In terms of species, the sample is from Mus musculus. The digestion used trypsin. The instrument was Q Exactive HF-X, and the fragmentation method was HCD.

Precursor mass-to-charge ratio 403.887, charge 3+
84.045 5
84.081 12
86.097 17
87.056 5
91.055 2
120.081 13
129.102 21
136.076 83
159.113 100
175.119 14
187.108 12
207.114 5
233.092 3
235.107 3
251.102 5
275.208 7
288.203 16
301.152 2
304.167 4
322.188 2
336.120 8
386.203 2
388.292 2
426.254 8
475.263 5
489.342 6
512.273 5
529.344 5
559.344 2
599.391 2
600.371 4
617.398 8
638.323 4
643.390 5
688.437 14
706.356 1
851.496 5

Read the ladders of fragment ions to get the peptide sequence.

The precursor's neutral mass is 1208.639 Da, given m/z 403.887 and charge 3+.

Take water plus a proton (19.018) as the start and read the y series from the C-terminus:
y2 275.208: +256.190 = maybe K + K
y3 388.292: +113.084 = L/I
y4 489.342: +101.050 = T
y5 617.398: +128.056 = Q
y6 688.437: +71.039 = A
y7 851.496: +163.059 = Y
The gap from the last y ion to the whole peptide (MH+) is 358.15, which corresponds to an unresolved gap

Result: {358.15}YAQTL{256.190}, incomplete where a mass is shown. L = Leu or Ile.

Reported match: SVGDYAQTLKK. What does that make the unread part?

SVGD weighs 358.149, for the gap of 358.15.
KK weighs 256.190, for the gap of 256.190.
Total: 1208.640 Da calculated, 1208.639 Da from the precursor.

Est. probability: 99%
Identified fragments:
Imm-Q-NH3	84.045
Imm-K-NH3	84.081
Imm-L/I	86.097
y1-H2O+	129.102
Imm-Y	136.076
a2+	159.113
b2+	187.108
int YA-CO	207.114
int YA	235.107
y2+	275.208
int AQT	301.152
int GDY	336.120
y3+	388.292
y7++	426.254
y4+	489.342
y9++	512.273
y5-H2O+	599.391
y5-NH3+	600.371
y5+	617.398
y6+	688.437
y7+	851.496